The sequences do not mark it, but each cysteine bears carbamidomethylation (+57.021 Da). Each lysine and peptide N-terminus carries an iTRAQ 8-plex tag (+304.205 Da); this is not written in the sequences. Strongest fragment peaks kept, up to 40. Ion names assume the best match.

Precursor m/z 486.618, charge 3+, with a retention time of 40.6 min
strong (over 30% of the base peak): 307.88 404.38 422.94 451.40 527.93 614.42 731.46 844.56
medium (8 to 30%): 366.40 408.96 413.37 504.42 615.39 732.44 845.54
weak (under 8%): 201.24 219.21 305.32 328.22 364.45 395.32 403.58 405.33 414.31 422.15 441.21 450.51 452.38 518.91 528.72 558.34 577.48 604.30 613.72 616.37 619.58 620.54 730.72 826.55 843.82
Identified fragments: y1 +K = 451.40, y2 +Y = 614.42, y2^2 = 307.88, y3^2 +I = 364.45, y6^2 +PDD = 527.93, b1 +V = 404.38, b4 +PDD = 731.46, b4^2 = 366.40, b5 +I = 844.56, b5^2 = 422.94, b6^2 +Y = 504.42, y6-H2O^2 = 518.91, b5-H2O = 826.55, b1 isotope = 405.33, y1 isotope = 452.38, y2 isotope = 615.39, b4 isotope = 732.44, b5 isotope = 845.54
Assignment: VPDDIYK
Reliability: 99%
Monoisotopic mass: 1456.8387 Da | Backbone bonds with an ion: 4 of 6 | Source protein: 26S proteasome non-ATPase regulatory subunit 2 (Psmd2, Q4FZT9) | Location: 344-350 | Order not fixed by the main ion series: P2-D4

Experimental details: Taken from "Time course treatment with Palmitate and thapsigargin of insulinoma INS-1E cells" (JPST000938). Organism of origin: Rattus rattus. Conditions of this sample: material: INS-1E insulinoma cells; strain: INS-1E. Proteins were proteolysed with trypsin. Fragment spectra were generated by CID and measured on LTQ Orbitrap Velos. Expect fragment mass errors of up to 0.5 m/z.